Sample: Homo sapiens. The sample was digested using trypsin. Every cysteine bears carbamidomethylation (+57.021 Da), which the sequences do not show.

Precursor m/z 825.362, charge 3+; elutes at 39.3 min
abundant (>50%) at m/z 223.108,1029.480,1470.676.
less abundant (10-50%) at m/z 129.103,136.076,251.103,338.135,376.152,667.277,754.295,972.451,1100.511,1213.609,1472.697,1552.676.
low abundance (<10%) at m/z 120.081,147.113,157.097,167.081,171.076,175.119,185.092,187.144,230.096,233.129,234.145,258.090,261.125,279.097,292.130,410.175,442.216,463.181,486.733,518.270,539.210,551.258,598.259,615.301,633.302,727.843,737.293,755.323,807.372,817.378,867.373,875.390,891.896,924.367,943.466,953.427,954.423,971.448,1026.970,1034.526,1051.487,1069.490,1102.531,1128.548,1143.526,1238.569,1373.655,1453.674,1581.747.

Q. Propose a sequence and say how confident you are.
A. SYSPYDYQPCLAGPNQDFHSK [high, 99%]

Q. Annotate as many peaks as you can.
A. 147.113 -> y1+ | 234.145 -> y2+ | 518.270 -> y4+ | 633.302 -> y5+ | 875.390 -> y7+ | 972.451 -> y8+ | 486.733 -> y8++ | 1029.480 -> y9+ | 1100.511 -> y10+ | 1213.609 -> y11+ | 1470.676 -> y13+ | 251.103 -> b2+ | 338.135 -> b3+ | 598.259 -> b5+ | 129.103 -> y1-H2O+ | 1453.674 -> y13-NH3+ | 223.108 -> a2+ | 157.097 -> int. SP-CO | 167.081 -> int. SP-H2O | 185.092 -> int. SP | 230.096 -> int. PC-CO | 233.129 -> int. PY-CO | 258.090 -> int. PC | 261.125 -> int. PY | 279.097 -> int. YD | 292.130 -> int. YQ | 376.152 -> int. PYD | 463.181 -> int. SPYD | 539.210 -> int. PYDY | 667.277 -> int. PYDYQ | 120.081 -> imm F | 136.076 -> imm Y

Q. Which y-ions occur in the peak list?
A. y1, y2, y4, y5, y7, y8, y9, y10, y11 and y13.

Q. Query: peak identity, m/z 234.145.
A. Identity of m/z 234.145: y2+ - the last 2 residues (SK), charge 1+.

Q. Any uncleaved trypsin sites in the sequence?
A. None were missed.

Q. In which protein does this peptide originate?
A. Tensin-1 (TNS1, Q9HBL0), residues 917 to 937.